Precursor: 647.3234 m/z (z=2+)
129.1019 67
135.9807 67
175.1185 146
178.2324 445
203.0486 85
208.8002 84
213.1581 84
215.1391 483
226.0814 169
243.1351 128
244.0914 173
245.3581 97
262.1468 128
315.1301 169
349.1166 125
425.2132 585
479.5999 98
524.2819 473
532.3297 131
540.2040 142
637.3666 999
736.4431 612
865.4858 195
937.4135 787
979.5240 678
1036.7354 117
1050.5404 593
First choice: ENANEVLVYSR
Estimated confidence: 99%
Other contenders: none
Modifications: none
Calculated monoisotopic mass: 1292.6361 Da
Precursor mass error: -3.0 ppm
Matched intensity: 65%
Bond coverage: 9 of 10
Neutral mass: 1292.632 Da
Residues whose order the peaks leave open: E1-N2
Fragment annotation:
y1	175.1185
y2	262.1468
y3	425.2132
y4	524.2819
y5	637.3666
y6	736.4431
y7	865.4858
y8	979.5240
y9	1050.5404
b2	244.0914
b3	315.1301
b2-H2O	226.0814
b5-H2O	540.2040
int(VL)	213.1581

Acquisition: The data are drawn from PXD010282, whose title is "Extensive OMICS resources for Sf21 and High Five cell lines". The study's record names Spodoptera frugiperda and Trichoplusia ni. Sample conditions: strain: High Five; material: cells; extract: tryptic peptides, high pH reversed-phase prefractionated; method: MaxQuant Andromeda peak list, HCD FTMS. The peptides come from proteins digested with trypsin. Multiply charged fragments may be listed at their singly charged m/z, since the data were charge-deconvoluted.